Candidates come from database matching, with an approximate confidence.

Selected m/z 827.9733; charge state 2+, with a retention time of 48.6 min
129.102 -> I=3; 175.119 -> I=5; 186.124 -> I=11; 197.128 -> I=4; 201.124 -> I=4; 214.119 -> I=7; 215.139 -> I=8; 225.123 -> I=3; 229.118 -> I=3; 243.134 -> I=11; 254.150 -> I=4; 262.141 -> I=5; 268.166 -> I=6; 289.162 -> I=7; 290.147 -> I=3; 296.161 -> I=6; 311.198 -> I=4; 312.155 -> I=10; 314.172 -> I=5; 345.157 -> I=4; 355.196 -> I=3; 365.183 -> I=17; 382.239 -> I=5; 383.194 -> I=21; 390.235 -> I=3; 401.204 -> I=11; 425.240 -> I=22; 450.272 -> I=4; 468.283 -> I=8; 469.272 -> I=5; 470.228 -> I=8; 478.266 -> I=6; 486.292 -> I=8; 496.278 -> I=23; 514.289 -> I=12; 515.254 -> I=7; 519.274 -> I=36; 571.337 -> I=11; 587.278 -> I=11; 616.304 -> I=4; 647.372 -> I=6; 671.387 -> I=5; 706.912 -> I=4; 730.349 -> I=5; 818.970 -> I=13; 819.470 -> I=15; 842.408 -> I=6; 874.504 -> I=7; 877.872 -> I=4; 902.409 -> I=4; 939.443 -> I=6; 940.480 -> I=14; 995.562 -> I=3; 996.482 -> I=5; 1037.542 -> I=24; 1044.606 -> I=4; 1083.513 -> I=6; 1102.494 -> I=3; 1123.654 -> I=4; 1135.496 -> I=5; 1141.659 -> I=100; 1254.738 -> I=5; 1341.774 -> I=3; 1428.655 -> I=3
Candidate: Q(+0.98)LASLPGLNLGSLKDK
ID confidence: 0.99
Modifications: deamidation on Q1 | Calculated monoisotopic mass: 1653.9301 Da | Precursor error: +1.2 ppm | Explained intensity: 52% | Backbone bonds with an ion: 9 of 15 | Observed mass: 1653.932 Da | Order not shown by the fragments: Q1-L2, G7-L8, N9-L10, G11-L13, D15-K16
Fragment matches:
129.10 y1-H2O
201.12 internal-SL
215.14 a2
225.12 b2-H2O
243.13 b2
262.14 y2
268.17 internal-LPG
296.16 b3-H2O
314.17 b3
355.20 internal-SLPG
383.19 b4-H2O
390.24 y3
401.20 b4
486.29 y4-NH3
496.28 b5-H2O
514.29 b5
571.34 y11 2+
647.37 y6
671.39 y13 2+
706.91 y14 2+
818.97 precursor-H2O 2+
819.47 precursor-NH3 2+
874.50 y8
1044.61 y10
1123.65 y11-H2O
1141.66 y11
1254.74 y12
1341.77 y13

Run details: Organism of origin: Homo sapiens. Fragmentation = HCD.